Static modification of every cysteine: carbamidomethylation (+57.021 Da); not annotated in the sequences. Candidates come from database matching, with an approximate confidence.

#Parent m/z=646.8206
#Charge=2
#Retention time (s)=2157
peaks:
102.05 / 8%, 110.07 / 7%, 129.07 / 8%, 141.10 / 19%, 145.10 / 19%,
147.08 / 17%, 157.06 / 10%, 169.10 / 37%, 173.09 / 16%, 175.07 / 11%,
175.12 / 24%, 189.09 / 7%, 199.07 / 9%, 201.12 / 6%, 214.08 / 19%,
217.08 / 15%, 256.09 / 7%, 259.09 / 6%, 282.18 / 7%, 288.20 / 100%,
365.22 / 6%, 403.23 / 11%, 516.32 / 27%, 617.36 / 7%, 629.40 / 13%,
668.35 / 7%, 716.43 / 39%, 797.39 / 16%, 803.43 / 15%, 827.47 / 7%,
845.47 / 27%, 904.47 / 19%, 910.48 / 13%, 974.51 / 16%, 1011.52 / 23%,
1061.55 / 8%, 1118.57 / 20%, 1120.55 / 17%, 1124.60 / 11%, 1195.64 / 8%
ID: SSGSEESILDLR
Match confidence: secure
Calculated monoisotopic mass: 1291.6256 Da
Mass error: +0.8 ppm
Explained intensity: 61%
Cleavages seen: 10 of 11
Precursor neutral mass: 1291.627 Da
Order not shown by the fragments: none
Matched peaks: y(1) +R 175.12, y(2) +L 288.20, y(3) +D 403.23, y(4) +L 516.32, y(5) +I 629.40, y(6) +S 716.43, y(7) +E 845.47, y(8) +E 974.51, y(9) +S 1061.55, y(10) +G 1118.57, b(2) +SS 175.07, y(7)-18 827.47, b(2)-18 157.06, b(3)-18 214.08, a(2) 147.08, SE-28 internal 189.09, SE-18 internal 199.07, SI internal 201.12, SE internal 217.08, EE internal 259.09, Imm-E 102.05

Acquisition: Sample details: run type: standard. Method used for fragmentation: HCD. Sample: chemically synthesised peptides.